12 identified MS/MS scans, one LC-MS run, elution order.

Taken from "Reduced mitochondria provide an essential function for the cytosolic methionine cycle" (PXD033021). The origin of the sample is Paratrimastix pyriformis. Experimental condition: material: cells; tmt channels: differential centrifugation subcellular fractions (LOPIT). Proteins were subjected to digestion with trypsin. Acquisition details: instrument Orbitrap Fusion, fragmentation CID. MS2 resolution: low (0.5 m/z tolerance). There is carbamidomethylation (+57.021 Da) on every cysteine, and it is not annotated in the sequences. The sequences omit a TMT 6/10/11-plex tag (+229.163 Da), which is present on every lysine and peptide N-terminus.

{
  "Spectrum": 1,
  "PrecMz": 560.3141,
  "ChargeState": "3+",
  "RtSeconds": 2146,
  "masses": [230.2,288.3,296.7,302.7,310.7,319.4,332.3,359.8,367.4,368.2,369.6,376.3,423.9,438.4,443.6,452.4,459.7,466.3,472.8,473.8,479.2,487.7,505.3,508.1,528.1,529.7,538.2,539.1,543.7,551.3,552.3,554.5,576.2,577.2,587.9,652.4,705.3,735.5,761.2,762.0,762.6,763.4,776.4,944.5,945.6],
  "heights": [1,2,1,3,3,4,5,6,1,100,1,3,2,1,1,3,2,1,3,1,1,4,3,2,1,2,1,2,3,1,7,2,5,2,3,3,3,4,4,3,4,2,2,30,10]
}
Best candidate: RPHDPAAEAEK, 0.99
Chemical formula: C67[13C]8H121N19[15N]2O22
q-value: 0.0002
Protein match: RRM domain-containing protein (PAPYR_895, A0ABQ8UY22)
Position in protein: 146-156
Taxon: Paratrimastix pyriformis
Fragment annotation: 310.7 [b3++]; 368.2 [b4++]; 376.3 [y1+]; 452.4 [b6++]; 472.8 [y7++]; 487.7 [b7++]; 505.3 [y2+]; 552.3 [b8++]; 576.2 [y3+]; 577.2 [y3+ M+1]; 587.9 [b9++]; 652.4 [b10++]; 705.3 [y4+]; 735.5 [b4+]; 776.4 [y5+]; 944.5 [y7+]; 945.6 [y7+ M+1]

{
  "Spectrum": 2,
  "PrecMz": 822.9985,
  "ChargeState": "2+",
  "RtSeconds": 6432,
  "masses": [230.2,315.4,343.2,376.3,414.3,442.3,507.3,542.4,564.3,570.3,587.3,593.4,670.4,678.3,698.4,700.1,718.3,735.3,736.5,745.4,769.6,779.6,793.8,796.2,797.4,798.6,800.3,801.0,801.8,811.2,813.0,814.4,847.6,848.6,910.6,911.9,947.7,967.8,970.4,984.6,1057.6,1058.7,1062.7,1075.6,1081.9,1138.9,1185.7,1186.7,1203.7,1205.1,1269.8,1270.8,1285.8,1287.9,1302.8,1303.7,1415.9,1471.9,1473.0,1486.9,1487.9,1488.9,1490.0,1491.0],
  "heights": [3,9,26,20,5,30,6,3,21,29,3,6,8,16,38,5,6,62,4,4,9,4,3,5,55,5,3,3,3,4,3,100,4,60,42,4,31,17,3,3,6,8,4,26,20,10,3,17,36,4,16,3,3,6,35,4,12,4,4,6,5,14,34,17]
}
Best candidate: LVQQVLGNGMK, 0.99
Chemical formula: C67[13C]8H131N17[15N]2O19S
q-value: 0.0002
Protein match: arginine--tRNA ligase (PAPYR_3916, A0ABQ8UKX4)
Position in protein: 709-719
Taxon: Paratrimastix pyriformis
Fragment annotation: 315.4 [a1+]; 343.2 [b1+]; 376.3 [y1+]; 414.3 [a2+]; 442.3 [b2+]; 507.3 [y2+]; 542.4 [a3+]; 564.3 [y3+]; 570.3 [b3+]; 670.4 [a4+]; 678.3 [y4+]; 698.4 [b4+]; 718.3 [y5-NH3+]; 735.3 [y5+]; 769.6 [a5+]; 779.6 [b5-H2O+]; 797.4 [b5+]; 798.6 [b5+ M+1]; 814.4 [prec-H2O++]; 848.6 [y6+]; 910.6 [b6+]; 947.7 [y7+]; 967.8 [b7+]; 1057.6 [y8-H2O+]; 1058.7 [y8-NH3+]; 1075.6 [y8+]; 1081.9 [b8+]; 1138.9 [b9+]; 1185.7 [y9-H2O+]; 1186.7 [y9-NH3+]; 1203.7 [y9+]; 1269.8 [b10+]; 1270.8 [b10+ M+1]; 1285.8 [y10-NH3+]; 1302.8 [y10+]; 1303.7 [y10+ M+1]

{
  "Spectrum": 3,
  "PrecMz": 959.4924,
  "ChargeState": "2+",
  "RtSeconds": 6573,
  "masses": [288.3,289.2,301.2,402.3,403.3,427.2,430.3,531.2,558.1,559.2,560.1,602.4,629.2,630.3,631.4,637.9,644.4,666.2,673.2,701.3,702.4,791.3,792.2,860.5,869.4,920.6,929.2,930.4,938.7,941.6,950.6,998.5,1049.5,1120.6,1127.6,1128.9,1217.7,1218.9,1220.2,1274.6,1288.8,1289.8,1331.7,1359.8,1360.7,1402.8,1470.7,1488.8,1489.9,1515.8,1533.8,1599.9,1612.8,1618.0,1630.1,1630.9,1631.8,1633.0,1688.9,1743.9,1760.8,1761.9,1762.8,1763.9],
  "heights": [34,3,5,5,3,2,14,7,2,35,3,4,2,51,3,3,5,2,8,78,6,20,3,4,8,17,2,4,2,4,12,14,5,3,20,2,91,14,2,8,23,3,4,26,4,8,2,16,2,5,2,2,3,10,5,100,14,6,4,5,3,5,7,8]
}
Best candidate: AEEAAPAEEFGALDIR, 0.99
Chemical formula: C81[13C]4H133N20[15N]O29
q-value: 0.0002
Protein match: Aminoacyl tRNA synthase complex-interacting multifunctional protein 1 (PAPYR_3929, A0ABQ8UN33)
Position in protein: 296-311
Taxon: Paratrimastix pyriformis
Fragment annotation: 288.3 [y2+]; 301.2 [b1+]; 402.3 [a2+]; 403.3 [y3+]; 430.3 [b2+]; 531.2 [a3+]; 559.2 [b3+]; 560.1 [b3+ M+1]; 602.4 [a4+]; 630.3 [b4+]; 631.4 [b4+ M+1]; 644.4 [y6+]; 701.3 [b5+]; 702.4 [b5+ M+1]; 791.3 [y7+]; 792.2 [y7+ M+1]; 869.4 [b7+]; 920.6 [y8+]; 950.6 [prec-H2O++]; 998.5 [b8+]; 1049.5 [y9+]; 1120.6 [y10+]; 1127.6 [b9+]; 1217.7 [y11+]; 1218.9 [y11+ M+1]; 1274.6 [b10+]; 1288.8 [y12+]; 1289.8 [y12+ M+1]; 1331.7 [b11+]; 1359.8 [y13+]; 1360.7 [y13+ M+1]; 1402.8 [b12+]; 1470.7 [y14-H2O+]; 1488.8 [y14+]; 1489.9 [y14+ M+1]; 1515.8 [b13+]; 1599.9 [y15-H2O+]; 1612.8 [b14-H2O+]; 1630.9 [b14+]; 1631.8 [b14+ M+1]; 1743.9 [b15+]

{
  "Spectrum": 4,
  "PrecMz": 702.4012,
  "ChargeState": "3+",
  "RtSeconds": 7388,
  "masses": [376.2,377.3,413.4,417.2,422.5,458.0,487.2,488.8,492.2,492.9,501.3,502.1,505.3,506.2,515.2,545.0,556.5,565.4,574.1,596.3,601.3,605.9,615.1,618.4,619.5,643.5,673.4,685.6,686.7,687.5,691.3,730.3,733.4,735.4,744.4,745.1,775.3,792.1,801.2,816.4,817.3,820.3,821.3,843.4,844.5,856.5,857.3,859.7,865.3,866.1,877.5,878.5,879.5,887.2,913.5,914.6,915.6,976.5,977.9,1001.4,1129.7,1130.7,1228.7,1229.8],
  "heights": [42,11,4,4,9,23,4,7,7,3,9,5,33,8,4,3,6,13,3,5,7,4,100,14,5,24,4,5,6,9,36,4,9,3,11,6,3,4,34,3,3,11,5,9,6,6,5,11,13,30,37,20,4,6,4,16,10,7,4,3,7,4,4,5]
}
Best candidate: TAIQSLASQVGSDLEK, 0.99
Chemical formula: C85[13C]8H159N21[15N]2O31
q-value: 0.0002
Protein match: Sec20 C-terminal domain-containing protein (PAPYR_2138, A0ABQ8UQW5)
Position in protein: 29-44
Taxon: Paratrimastix pyriformis
Fragment annotation: 376.2 [y1+]; 377.3 [y1+ M+1]; 422.5 [b6++]; 488.8 [y7++]; 492.2 [b8-H2O++]; 501.3 [b8++]; 505.3 [y2+]; 506.2 [y2+ M+1]; 565.4 [b9++]; 596.3 [y9++]; 601.3 [y3-NH3+]; 615.1 [b10++]; 618.4 [y3+]; 619.5 [y3+ M+1]; 643.5 [b11++]; 730.3 [b5+]; 733.4 [y4+]; 744.4 [b13++]; 801.2 [b14++]; 820.3 [y5+]; 821.3 [y5+ M+1]; 843.4 [b6+ or y14-H2O++]; 865.3 [b15++]; 877.5 [y6+]; 878.5 [y6+ M+1]; 914.6 [b7+]; 915.6 [b7+ M+1]; 976.5 [y7+]; 1129.7 [b9+]; 1130.7 [b9+ M+1]; 1228.7 [b10+]

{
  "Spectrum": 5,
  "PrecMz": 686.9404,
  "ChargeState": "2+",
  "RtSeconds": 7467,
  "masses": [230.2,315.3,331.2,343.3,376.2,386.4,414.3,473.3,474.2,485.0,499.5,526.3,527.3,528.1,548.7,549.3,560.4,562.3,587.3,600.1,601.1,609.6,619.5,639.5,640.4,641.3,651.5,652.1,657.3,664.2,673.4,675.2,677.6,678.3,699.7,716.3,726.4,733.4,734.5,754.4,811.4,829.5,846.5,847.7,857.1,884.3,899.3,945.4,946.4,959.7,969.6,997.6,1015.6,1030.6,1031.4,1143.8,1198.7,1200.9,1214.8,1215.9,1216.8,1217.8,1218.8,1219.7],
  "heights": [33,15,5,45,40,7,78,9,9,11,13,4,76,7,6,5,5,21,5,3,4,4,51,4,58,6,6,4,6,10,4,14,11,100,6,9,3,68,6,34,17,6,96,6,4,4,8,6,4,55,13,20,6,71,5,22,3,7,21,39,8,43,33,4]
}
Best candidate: LAILNGWK, 0.99
Chemical formula: C60[13C]8H111N13[15N]2O14
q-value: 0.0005
Protein match: Uncharacterized protein (PAPYR_4690, A0ABQ8UJJ0)
Position in protein: 623-630
Taxon: Paratrimastix pyriformis
Fragment annotation: 315.3 [a1+]; 343.3 [b1+]; 376.2 [y1+]; 386.4 [a2+]; 414.3 [b2+]; 499.5 [a3+]; 527.3 [b3+]; 562.3 [y2+]; 619.5 [y3+]; 640.4 [b4+]; 641.3 [b4+ M+1]; 678.3 [prec-H2O++]; 716.3 [y4-NH3+]; 733.4 [y4+]; 734.5 [y4+ M+1]; 754.4 [b5+]; 811.4 [b6+]; 829.5 [y5-NH3+]; 846.5 [y5+]; 959.7 [y6+]; 969.6 [a7+]; 997.6 [b7+]; 1030.6 [y7+]

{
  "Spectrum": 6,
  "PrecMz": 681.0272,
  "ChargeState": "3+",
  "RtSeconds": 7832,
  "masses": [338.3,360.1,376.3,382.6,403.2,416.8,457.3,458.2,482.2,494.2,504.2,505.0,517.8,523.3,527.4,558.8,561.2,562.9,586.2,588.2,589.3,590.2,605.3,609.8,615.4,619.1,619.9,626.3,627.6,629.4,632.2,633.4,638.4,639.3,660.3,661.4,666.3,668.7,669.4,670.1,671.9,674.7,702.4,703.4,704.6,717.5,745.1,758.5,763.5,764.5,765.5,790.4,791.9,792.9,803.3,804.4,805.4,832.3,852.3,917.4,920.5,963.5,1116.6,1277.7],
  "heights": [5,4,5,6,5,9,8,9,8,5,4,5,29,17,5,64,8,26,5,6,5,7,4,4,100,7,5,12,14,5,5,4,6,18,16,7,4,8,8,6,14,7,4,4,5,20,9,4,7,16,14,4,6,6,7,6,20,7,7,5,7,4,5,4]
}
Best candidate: AGVEVFMASDPTLGVYR, 0.90
Chemical formula: C89[13C]4H146N21[15N]O27S
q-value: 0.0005
Protein match: CULlin protein 1 (PAPYR_9949, A0ABQ8U736)
Position in protein: 184-200
Taxon: Paratrimastix pyriformis
Fragment annotation: 338.3 [y2+]; 416.8 [b6++]; 457.3 [b3+]; 482.2 [b7++]; 494.2 [y4+]; 504.2 [y9++]; 517.8 [b8++]; 561.2 [b9++]; 586.2 [b4+]; 605.3 [y11++]; 805.4 [y7+]; 920.5 [y8+]; 963.5 [b7+]

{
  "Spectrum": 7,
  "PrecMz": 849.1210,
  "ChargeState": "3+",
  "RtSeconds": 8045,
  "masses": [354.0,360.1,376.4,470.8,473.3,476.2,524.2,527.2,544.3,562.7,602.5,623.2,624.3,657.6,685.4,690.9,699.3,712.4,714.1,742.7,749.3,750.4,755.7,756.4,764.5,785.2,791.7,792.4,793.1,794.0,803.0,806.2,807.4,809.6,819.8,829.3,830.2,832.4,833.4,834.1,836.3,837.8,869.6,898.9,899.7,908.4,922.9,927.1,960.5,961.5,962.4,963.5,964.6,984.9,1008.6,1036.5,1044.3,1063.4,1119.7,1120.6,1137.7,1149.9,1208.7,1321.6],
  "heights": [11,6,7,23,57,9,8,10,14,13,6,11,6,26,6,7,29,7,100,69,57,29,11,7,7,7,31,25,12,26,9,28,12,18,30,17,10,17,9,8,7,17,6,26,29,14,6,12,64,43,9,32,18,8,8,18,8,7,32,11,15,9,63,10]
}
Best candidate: LMQGGLMPQQIGVITPYEGQR, 0.90
Chemical formula: C109[13C]4H186N29[15N]O32S2
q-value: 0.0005
Protein match: Regulator of nonsense transcripts 1 (PAPYR_9190, A0ABQ8UEK4)
Position in protein: 130-150
Taxon: Paratrimastix pyriformis
Fragment annotation: 360.1 [y3+]; 602.5 [b3+]; 657.6 [b10++]; 699.3 [b5-NH3+]; 714.1 [b11++]; 742.7 [b12++]; 749.3 [y6+]; 750.4 [y6+ M+1]; 791.7 [b13++]; 829.3 [b6+]; 830.2 [b6+ M+1]; 832.4 [y7-H2O+]; 898.9 [b15++]; 960.5 [b7+]; 961.5 [b7+ M+1]; 963.5 [y8+]; 964.6 [y8+ M+1]; 1036.5 [y19++]; 1119.7 [y10+]; 1120.6 [y10+ M+1]

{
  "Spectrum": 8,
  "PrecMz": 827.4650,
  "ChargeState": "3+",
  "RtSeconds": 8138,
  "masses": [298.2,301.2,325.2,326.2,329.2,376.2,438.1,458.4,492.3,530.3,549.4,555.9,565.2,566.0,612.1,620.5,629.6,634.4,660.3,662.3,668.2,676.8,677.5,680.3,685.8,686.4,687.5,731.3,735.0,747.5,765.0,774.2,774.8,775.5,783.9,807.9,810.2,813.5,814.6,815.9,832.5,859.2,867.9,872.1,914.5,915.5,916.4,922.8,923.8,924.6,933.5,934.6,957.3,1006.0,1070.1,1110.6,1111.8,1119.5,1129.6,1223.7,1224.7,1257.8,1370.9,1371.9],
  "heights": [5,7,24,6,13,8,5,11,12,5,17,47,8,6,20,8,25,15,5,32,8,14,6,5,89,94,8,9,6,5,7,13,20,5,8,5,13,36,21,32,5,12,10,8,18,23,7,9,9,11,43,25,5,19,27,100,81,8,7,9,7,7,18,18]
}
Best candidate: VVTMATTPVQLPVTPAELGGNR, 0.90
Chemical formula: C106[13C]4H187N28[15N]O33S
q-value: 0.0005
Protein match: Insoluble matrix shell protein 1 (PAPYR_6279, A0ABQ8UFJ8)
Position in protein: 187-208
Taxon: Paratrimastix pyriformis
Fragment annotation: 301.2 [a1+]; 329.2 [b1+ or y3-NH3+]; 555.9 [y11++]; 629.6 [b10++]; 660.3 [b4+]; 676.8 [y13++ or b11-H2O++]; 686.4 [b11++]; 783.9 [b13++]; 813.5 [y8+]; 814.6 [y8+ M+1]; 832.5 [b6+]; 914.5 [y9+]; 915.5 [b7-H2O+]; 916.4 [b7-H2O+ M+1]; 933.5 [b7+]; 934.6 [b7+ M+1]; 1110.6 [y11+]; 1111.8 [y11+ M+1]; 1129.6 [b9+]; 1223.7 [y12+]; 1224.7 [y12+ M+1]; 1257.8 [b10+]; 1370.9 [b11+]; 1371.9 [b11+ M+1]

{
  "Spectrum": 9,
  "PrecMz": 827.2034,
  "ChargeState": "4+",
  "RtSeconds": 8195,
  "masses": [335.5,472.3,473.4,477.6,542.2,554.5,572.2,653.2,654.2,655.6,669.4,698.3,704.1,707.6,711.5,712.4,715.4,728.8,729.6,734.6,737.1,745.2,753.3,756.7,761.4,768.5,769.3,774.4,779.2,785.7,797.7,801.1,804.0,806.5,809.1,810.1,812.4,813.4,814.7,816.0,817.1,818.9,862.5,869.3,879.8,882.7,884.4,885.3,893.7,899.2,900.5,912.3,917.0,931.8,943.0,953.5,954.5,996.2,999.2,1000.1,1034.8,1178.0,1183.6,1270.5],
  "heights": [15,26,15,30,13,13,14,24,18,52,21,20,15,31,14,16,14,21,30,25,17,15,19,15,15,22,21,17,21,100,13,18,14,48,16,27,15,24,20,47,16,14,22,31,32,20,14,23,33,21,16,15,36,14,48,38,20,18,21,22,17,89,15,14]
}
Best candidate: INDPVNAPGMALVNTIPAHGIQTVTYTLR, 0.90
Chemical formula: C144[13C]4H242N39[15N]O43S
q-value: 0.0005
Protein match: O-Glycosyl hydrolase family 30 (PAPYR_7898, A0ABQ8UEG7)
Position in protein: 448-476
Taxon: Paratrimastix pyriformis
Fragment annotation: 572.2 [b3+]; 653.2 [y5+]; 669.4 [b4+]; 768.5 [b5+]; 785.7 [y14++]; 869.3 [b15++]; 879.8 [y25+++]; 882.7 [b6+]; 943.0 [y17++]; 953.5 [b7+]; 954.5 [b7+ M+1]; 999.2 [y18++]; 1034.8 [y19++]

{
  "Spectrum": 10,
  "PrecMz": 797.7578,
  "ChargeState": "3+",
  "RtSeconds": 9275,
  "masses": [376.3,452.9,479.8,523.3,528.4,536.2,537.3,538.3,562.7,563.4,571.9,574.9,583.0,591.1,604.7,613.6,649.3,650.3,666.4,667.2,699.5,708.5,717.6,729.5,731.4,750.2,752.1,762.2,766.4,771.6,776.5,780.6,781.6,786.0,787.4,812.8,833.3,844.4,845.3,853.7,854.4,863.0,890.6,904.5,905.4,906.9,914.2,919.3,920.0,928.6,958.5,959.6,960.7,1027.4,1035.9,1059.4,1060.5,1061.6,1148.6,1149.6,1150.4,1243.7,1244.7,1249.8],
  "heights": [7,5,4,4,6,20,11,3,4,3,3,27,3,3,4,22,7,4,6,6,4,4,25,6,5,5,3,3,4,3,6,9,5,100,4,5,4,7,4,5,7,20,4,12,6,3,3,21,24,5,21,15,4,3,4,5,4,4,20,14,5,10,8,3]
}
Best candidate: TWLTLNPSTPFPDEQLFR, 0.90
Chemical formula: C109[13C]4H168N25[15N]O31
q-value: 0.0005
Protein match: Uncharacterized protein (PAPYR_3383, A0ABQ8UQ05)
Position in protein: 30-47
Taxon: Paratrimastix pyriformis
Fragment annotation: 563.4 [y4+]; 574.9 [y9++]; 613.6 [b9-H2O++]; 717.6 [y12++]; 731.4 [b4+]; 844.4 [b5+]; 845.3 [b5+ M+1]; 904.5 [y7+]; 905.4 [y7+ M+1]; 958.5 [b6+]; 959.6 [b6+ M+1]; 1148.6 [y9+]; 1149.6 [y9+ M+1]; 1243.7 [b9+]; 1244.7 [b9+ M+1]; 1249.8 [y10+]

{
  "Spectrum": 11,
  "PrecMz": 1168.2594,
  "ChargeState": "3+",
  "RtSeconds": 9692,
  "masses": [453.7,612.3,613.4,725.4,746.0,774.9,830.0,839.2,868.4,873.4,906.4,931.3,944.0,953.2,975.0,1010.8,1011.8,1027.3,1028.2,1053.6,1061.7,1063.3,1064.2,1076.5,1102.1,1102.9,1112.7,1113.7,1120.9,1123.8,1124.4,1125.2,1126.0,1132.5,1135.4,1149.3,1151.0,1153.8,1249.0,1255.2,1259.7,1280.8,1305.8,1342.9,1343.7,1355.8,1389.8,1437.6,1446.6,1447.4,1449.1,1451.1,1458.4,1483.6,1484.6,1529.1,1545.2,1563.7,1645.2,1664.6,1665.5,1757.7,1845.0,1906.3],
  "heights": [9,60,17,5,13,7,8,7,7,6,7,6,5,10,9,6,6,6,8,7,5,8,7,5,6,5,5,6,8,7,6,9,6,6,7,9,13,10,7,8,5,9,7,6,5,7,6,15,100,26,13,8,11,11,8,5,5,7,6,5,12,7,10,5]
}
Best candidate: NYLQASWDFENCSPAPLLEAQNIPQLVR, 0.90
Chemical formula: C154[13C]4H241N40[15N]O47S
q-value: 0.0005
Protein match: B30.2/SPRY domain-containing protein (PAPYR_5405, A0ABQ8UJ90)
Position in protein: 64-91
Taxon: Paratrimastix pyriformis
Fragment annotation: 453.7 [b6++]; 612.3 [y5+]; 613.4 [y5+ M+1]; 725.4 [y6+]; 746.0 [y13++]; 830.0 [y15++]; 873.4 [y16++]; 906.4 [b6+]; 1010.8 [y18++]; 1259.7 [b20-H2O++]; 1280.8 [y11+]; 1342.9 [y23++]; 1389.8 [b22++]; 1437.6 [b23-H2O++ or b23-NH3++]; 1446.6 [b23++]; 1483.6 [b10+]; 1484.6 [b10+ M+1]; 1757.7 [b12+]; 1845.0 [b13+]

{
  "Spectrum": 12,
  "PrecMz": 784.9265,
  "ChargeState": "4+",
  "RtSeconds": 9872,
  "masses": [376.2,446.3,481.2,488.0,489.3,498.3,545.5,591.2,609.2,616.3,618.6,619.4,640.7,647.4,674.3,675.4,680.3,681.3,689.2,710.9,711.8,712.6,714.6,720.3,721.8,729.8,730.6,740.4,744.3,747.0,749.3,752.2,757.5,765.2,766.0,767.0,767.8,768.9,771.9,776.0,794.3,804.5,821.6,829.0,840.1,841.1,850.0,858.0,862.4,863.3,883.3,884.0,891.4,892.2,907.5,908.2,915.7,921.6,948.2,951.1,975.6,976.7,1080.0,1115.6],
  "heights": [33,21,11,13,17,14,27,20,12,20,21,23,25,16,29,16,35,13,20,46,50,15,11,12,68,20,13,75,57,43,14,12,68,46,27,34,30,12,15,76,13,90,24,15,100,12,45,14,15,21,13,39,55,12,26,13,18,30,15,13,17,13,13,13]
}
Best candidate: SFVSVILGGFGEGAGAPAVAAAAPTGEM(+15.99)K, 0.90
Chemical formula: C135[13C]8H228N32[15N]2O42S
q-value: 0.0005
Protein match: NAD(P) transhydrogenase, mitochondrial (PAPYR_8461, B0F474)
Position in protein: 299-327
Taxon: Paratrimastix pyriformis
Fragment annotation: 376.2 [y1+]; 446.3 [b2-H2O+]; 749.3 [b5+]; 765.2 [y14++]; 767.0 [b14-H2O++]; 776.0 [b14++]; 804.5 [b15++]; 840.1 [b16++]; 858.0 [y17++]; 862.4 [b6+]; 907.5 [y6+]; 951.1 [y19++]; 975.6 [b7+]; 976.7 [b7+ M+1]; 1080.0 [b22++]; 1115.6 [b23++]